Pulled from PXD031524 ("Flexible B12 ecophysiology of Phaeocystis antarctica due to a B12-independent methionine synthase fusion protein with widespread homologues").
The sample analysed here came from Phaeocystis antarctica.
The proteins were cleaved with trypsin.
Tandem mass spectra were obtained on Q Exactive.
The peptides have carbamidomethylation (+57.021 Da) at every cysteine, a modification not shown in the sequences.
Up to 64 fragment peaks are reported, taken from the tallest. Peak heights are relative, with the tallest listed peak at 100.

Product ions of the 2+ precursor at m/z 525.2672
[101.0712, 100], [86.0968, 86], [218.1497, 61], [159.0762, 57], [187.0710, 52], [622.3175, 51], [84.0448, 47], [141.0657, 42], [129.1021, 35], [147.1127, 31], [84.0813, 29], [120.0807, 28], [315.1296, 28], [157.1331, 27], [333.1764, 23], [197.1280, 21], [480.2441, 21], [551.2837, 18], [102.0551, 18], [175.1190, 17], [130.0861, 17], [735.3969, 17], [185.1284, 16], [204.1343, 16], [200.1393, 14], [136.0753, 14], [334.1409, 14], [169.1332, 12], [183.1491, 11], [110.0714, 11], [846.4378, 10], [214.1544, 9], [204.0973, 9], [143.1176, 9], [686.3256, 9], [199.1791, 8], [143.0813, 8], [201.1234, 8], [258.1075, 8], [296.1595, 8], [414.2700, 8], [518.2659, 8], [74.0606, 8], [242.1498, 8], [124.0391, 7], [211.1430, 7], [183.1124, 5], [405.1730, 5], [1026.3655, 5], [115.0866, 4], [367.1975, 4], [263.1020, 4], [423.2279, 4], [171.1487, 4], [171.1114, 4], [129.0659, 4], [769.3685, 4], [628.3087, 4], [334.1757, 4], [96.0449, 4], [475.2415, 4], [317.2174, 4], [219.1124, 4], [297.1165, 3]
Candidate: not identified
Neutral mass: 1048.520 Da